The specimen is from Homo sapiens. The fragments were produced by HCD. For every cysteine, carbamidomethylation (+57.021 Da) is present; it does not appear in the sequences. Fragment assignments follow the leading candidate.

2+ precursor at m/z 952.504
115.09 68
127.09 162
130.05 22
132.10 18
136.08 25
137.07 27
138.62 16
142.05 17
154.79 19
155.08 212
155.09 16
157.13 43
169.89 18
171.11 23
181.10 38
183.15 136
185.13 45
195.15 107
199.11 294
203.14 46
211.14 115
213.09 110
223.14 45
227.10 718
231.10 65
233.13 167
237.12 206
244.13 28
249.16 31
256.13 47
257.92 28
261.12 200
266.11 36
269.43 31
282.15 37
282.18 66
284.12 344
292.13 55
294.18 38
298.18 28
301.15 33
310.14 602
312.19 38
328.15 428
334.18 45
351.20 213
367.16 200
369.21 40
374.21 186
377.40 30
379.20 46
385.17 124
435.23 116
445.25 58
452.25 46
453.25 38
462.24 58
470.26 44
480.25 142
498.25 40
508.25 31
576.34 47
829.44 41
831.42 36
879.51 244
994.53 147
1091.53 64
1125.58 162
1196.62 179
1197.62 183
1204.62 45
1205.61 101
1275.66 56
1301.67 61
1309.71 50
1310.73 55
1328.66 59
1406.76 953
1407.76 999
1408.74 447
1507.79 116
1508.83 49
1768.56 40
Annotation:
132.10: y1 +L
203.14: y2 +A
576.34: y5 +PYL
879.51: y7 +RF
994.53: y8 +D
1125.58: y9 +M
1196.62: y10 +A
1309.71: y11 +L
1406.76: y12 +P
1507.79: y13 +T
171.11: b2 +LG
498.25: b5 +PET
1328.66: b12
185.13: y2-H2O
379.20: b4-H2O
480.25: b5-H2O
470.26: a5
266.11: int. GPE-H2O
282.18: int. PLA
284.12: int. GPE
294.18: int. TPL-H2O
310.14: int. PET-H2O
312.19: int. TPL
328.15: int. PET
374.21: int. PYL
385.17: int. GPET
445.25: int. PYLA
136.08: imm(Y)
1197.62: y10+i
1407.76: y12+i
First choice: LGPETPLAMDRFPYLAL
ID confidence: 0.99
PTMs: none
Formula: C89H138N20O24S
Monoisotopic mass: 1902.9914 Da
Bonds covered: 11 of 16
Source protein: Intestinal-type alkaline phosphatase (ALPI, P09923)
Position in protein: 82-98
Neutral mass: 1902.993 Da